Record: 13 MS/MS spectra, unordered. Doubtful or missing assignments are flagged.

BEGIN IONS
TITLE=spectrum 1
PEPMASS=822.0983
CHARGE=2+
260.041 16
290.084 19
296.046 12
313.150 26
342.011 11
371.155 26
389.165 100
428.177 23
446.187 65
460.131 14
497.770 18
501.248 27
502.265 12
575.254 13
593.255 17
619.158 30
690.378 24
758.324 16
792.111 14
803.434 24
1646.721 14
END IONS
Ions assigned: no assignments
Best candidate: not identified
Observed mass: 1642.182 Da

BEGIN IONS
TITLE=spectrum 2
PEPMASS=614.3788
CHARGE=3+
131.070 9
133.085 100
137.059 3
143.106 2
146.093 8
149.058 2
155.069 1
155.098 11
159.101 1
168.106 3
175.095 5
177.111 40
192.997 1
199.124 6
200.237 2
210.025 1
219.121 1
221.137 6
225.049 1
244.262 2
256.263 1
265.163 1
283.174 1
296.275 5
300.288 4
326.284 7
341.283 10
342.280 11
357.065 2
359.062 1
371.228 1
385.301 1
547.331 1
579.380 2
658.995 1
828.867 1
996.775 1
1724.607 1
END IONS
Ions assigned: no assignments
Best candidate: no reliable match
Observed mass: 1840.115 Da

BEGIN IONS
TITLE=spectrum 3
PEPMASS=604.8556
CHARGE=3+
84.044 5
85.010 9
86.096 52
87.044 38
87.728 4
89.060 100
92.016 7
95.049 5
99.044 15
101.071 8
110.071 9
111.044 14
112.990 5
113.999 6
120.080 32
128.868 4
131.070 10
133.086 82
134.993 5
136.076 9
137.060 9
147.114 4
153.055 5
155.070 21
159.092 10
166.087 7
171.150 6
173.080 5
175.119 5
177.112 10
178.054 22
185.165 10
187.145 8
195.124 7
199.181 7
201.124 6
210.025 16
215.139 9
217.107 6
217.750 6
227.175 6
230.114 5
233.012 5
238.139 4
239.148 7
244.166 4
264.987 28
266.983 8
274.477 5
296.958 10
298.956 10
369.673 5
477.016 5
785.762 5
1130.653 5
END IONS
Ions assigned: no assignments
Best candidate: not identified
Observed mass: 1811.545 Da

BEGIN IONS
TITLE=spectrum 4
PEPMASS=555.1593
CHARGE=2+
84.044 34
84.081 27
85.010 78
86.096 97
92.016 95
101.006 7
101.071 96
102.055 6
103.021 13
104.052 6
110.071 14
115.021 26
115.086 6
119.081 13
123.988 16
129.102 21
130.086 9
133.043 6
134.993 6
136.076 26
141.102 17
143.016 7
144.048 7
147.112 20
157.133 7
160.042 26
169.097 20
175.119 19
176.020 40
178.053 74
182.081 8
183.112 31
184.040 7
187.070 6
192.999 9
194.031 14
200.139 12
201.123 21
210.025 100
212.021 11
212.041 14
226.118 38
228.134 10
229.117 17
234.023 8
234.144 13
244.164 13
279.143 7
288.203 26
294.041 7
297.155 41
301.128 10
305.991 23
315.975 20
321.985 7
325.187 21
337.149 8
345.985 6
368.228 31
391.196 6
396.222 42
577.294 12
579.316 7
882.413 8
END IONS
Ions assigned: no assignments
Best candidate: unidentified
Observed mass: 1108.304 Da

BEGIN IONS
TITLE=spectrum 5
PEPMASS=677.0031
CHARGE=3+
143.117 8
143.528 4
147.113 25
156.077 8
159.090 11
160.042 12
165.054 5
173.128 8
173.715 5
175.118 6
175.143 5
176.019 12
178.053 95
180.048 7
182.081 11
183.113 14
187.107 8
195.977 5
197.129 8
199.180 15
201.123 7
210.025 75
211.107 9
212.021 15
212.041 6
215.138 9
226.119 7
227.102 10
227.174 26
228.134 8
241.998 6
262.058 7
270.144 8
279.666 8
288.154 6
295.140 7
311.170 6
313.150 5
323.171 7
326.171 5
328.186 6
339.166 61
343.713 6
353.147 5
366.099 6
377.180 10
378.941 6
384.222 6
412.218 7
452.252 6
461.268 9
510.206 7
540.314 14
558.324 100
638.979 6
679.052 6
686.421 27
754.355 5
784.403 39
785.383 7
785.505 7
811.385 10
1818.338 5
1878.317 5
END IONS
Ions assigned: no assignments
Best candidate: unidentified
Observed mass: 2027.987 Da

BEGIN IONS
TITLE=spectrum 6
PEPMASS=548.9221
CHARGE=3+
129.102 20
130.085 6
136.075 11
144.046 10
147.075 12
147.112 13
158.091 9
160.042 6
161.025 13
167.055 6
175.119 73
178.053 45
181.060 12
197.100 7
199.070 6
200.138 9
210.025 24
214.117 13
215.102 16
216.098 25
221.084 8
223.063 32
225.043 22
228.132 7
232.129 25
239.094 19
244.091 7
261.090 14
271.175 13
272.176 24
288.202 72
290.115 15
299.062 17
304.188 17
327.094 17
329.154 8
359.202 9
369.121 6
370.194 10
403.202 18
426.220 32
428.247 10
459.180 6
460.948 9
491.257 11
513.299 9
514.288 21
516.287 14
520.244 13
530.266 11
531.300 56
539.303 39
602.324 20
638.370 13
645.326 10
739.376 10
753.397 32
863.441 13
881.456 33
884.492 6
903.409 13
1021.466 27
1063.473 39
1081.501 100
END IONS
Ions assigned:
y1	175.12
y3	403.20
y4	516.29
y5	645.33
b3	329.15
y1-NH3	158.09
Best candidate: DGRPVNSNC(+57.02)EINNR, medium
Observed mass: 1643.744 Da

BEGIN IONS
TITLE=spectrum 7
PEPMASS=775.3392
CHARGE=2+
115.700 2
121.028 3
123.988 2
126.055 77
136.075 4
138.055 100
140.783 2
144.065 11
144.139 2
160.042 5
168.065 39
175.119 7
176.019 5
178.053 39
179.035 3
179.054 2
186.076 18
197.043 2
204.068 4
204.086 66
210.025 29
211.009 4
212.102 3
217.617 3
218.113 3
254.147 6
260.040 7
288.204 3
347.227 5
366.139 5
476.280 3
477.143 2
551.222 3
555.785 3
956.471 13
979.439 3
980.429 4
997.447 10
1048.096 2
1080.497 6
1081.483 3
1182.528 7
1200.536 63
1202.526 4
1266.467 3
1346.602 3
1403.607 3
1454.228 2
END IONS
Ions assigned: no assignments
Best candidate: not identified
Observed mass: 1548.664 Da

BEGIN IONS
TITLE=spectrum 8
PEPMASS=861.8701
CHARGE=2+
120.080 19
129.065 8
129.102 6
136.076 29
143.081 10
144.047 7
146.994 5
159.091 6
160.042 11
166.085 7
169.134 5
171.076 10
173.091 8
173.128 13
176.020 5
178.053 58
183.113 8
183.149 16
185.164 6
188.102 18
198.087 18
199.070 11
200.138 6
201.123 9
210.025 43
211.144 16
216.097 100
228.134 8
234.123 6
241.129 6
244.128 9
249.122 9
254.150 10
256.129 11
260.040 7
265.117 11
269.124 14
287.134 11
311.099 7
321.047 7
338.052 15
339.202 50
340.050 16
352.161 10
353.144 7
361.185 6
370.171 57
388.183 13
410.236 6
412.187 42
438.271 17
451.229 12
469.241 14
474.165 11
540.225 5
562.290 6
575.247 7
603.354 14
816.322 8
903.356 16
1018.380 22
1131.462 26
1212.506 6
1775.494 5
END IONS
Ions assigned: no assignments
Best candidate: unassigned
Observed mass: 1721.726 Da

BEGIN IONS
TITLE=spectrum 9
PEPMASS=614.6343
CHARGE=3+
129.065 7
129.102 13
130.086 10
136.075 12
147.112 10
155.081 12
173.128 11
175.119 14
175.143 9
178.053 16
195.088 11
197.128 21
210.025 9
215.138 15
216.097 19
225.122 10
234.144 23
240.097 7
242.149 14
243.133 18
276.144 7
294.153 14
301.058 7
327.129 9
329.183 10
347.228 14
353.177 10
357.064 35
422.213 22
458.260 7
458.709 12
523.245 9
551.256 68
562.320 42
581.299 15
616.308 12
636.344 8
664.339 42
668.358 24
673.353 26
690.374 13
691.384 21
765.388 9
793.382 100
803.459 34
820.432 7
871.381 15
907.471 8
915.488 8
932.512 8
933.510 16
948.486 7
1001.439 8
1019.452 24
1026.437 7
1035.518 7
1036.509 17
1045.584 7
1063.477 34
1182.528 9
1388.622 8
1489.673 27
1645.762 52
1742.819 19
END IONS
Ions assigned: no assignments
Best candidate: no peptide assigned
Observed mass: 1840.881 Da

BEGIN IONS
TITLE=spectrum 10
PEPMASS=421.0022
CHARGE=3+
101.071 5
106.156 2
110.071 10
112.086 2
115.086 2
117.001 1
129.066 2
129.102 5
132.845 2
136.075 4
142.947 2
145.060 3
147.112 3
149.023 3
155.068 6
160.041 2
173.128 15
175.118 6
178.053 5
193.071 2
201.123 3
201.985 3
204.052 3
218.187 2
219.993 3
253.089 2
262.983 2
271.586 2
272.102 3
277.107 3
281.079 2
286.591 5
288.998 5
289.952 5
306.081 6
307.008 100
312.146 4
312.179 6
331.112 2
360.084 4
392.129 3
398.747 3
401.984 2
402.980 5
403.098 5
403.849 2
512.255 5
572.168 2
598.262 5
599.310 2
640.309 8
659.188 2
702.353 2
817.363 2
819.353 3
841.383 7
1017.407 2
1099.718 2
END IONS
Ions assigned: no assignments
Best candidate: no confident match
Observed mass: 1259.985 Da

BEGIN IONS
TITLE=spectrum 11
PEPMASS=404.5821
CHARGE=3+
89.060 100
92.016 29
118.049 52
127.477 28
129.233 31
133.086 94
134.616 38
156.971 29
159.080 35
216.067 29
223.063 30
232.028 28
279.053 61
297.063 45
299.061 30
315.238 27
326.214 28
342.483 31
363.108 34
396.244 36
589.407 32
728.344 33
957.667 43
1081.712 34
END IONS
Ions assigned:
b6^2	326.21
Best candidate: ARPVKVERTR, low
Observed mass: 1210.724 Da

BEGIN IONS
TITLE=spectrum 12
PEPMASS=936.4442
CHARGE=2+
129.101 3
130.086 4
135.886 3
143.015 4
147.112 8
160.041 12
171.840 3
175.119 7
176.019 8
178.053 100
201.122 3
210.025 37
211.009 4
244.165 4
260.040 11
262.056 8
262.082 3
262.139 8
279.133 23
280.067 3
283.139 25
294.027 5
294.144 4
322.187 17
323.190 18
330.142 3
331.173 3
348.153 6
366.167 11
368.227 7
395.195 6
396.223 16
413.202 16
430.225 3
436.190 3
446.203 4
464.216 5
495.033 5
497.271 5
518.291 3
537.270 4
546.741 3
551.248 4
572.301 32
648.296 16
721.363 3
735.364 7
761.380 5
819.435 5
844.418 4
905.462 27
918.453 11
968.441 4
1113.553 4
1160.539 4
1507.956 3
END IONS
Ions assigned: no assignments
Best candidate: unassigned
Observed mass: 1870.874 Da

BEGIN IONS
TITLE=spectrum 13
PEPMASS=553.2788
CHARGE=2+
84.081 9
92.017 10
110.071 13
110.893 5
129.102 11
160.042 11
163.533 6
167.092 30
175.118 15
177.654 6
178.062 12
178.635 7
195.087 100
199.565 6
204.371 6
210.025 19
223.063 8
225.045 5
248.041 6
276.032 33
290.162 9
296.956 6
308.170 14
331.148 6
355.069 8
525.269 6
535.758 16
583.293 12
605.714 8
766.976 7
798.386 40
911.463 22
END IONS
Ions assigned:
y1	175.12
y5	583.29
y8	798.39
y9	911.46
b2	195.09
b3	308.17
b3-H2O	290.16
a2	167.09
H immonium	110.07
Best candidate: GHLGGTPSSHR, fairly high
Theoretical neutral mass: 1104.5425 Da; Cleavages seen: 4 of 10; Observed mass: 1104.543 Da; Stretches of unproven order: G1-H2, G4-T6, P7-H10

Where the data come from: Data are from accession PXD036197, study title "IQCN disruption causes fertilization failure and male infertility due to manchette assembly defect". Organism: Mus musculus. enzyme=trypsin. The spectra were recorded on Q Exactive HF. Peaks come from MaxQuant's processed lists, in which most multiply charged fragments are given as 1+.